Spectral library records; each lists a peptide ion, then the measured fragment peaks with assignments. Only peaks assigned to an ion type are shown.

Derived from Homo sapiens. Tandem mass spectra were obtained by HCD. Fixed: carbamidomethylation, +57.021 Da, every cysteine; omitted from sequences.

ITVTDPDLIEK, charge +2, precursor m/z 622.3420
86.097  100 [immonium L/I]
129.102  9 [y1-H2O+]
147.113  11 [y1+]
173.129  31 [int(TV-CO)]
187.144  58 [a2+]
197.129  48 [b2-H2O+]
201.123  24 [int(TV)]
215.139  57 [b2+]
258.145  8 [y2-H2O+]
296.197  19 [b3-H2O+]
326.171  14 [int(PDL)]
389.240  10 [y3+]
502.325  11 [y4+]
714.403  91 [y6+]
829.430  22 [y7+]
930.478  54 [y8+]
1029.547  42 [y9+]
1130.593  20 [y10+]
Confidence: confident

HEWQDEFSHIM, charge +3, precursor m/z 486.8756
110.072  84 [immonium H]
120.081  58 [immonium F]
150.059  10 [y1+]
217.081  9 [int(DE-CO)]
223.156  14 [int(HI-CO)]
225.098  81 [int(SH)]
227.066  12 [int(DE-H2O)]
239.114  16 [a2+]
245.077  17 [int(DE)]
249.098  21 [b2-H2O+]
251.151  23 [int(HI)]
267.109  100 [b2+]
338.182  37 [int(SHI)]
354.156  23 [int(FSH-H2O)]
372.167  53 [int(FSH)]
400.202  29 [y3+]
435.178  28 [b3-H2O+]
453.188  41 [b3+]
485.253  18 [int(FSHI)]
501.208  9 [int(EFSH)]
581.247  27 [b4+]
634.303  35 [y5+]
679.247  14 [b5-NH3+]
696.274  49 [b5+]
745.335  9 [y6-H2O+]
763.340  10 [y6+]
825.317  15 [b6+]
878.367  12 [y7+]
Confidence: confident